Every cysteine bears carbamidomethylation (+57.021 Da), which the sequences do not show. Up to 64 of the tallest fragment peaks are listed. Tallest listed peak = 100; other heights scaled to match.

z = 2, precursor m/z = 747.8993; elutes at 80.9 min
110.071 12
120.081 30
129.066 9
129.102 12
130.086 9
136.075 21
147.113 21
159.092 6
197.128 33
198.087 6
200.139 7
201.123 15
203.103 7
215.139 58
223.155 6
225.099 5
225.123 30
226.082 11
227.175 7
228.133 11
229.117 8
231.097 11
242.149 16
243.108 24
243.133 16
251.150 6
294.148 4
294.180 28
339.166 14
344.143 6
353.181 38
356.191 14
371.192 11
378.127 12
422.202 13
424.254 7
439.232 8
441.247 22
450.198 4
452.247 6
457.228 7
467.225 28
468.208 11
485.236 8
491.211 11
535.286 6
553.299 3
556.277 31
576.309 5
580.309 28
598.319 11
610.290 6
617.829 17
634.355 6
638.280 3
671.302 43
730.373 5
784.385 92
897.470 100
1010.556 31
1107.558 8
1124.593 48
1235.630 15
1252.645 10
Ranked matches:
1. ELQNLLLDDFFK - 99%
Chemical formula: C70H107N15O21
Theoretical neutral mass: 1493.7766 Da
Mass error: +5.0 ppm
Residues the ladder does not order: E1-L2
What each peak is: 120.081 -> F immonium, 129.102 -> y1-H2O, 130.086 -> y1-NH3, 147.113 -> y1, 200.139 -> internal-NL-CO, 201.123 -> internal-LD-CO, 215.139 -> a2, 225.123 -> b2-H2O, 227.175 -> internal-LL, 228.133 -> internal-NL, 229.117 -> internal-LD, 242.149 -> internal-LQ, 243.108 -> internal-QN, 243.133 -> b2, 294.180 -> y2, 344.143 -> internal-LDD, 353.181 -> b3-H2O, 356.191 -> internal-LQN, 371.192 -> b3, 378.127 -> internal-DDF, 441.247 -> y3, 457.228 -> internal-LLDD, 467.225 -> b4-H2O, 468.208 -> b4-NH3, 485.236 -> b4, 491.211 -> internal-LDDF, 556.277 -> y4, 580.309 -> b5-H2O, 598.319 -> b5, 617.829 -> y10-H2O 2+, 671.302 -> y5, 784.385 -> y6, 897.470 -> y7, 1010.556 -> y8, 1107.558 -> y9-NH3, 1124.593 -> y9, 1235.630 -> y10-NH3, 1252.645 -> y10

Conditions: Species of origin: Homo sapiens. Tandem mass spectra were obtained by HCD.